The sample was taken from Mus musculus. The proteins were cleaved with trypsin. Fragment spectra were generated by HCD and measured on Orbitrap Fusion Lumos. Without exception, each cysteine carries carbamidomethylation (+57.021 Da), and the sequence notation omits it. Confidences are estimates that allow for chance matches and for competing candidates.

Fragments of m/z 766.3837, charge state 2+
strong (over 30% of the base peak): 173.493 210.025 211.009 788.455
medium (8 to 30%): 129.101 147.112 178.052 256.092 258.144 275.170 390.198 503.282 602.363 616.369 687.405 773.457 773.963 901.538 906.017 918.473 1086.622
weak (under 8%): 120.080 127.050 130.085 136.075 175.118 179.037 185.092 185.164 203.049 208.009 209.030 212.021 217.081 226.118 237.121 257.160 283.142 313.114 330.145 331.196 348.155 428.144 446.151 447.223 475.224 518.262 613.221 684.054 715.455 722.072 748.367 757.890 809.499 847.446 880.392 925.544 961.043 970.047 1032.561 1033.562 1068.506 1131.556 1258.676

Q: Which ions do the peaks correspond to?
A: 127.050: b2-18 | 129.101: y1-18 | 130.085: y1-17 | 147.112: y1 | 256.092: b3-18 | 257.160: y2-18 | 258.144: y2-17 | 275.170: y2 | 313.114: b4-18 | 390.198: y3 | 428.144: b5-18 | 446.151: b5 | 503.282: y4 | 613.221: b7-18 | 616.369: y5 | 687.405: y6 | 788.455: y7 | 901.538: y8 | 1086.622: y10 | 1258.676: y12

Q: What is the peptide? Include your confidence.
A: GSEGDGQITAILDQK
Estimated confidence: 0.99

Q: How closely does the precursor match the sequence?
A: The computed m/z is 766.3836; the error is therefore +0.2 ppm.

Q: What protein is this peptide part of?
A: Protein RUFY3 (Rufy3, Q9D394), residues 250 to 264.

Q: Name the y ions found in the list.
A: y1, y2, y3, y4, y5, y6, y7, y8, y10 and y12.

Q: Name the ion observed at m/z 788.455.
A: The ion y7 gives the peak at m/z 788.455; it corresponds to the last 7 residues (TAILDQK), charge 1+.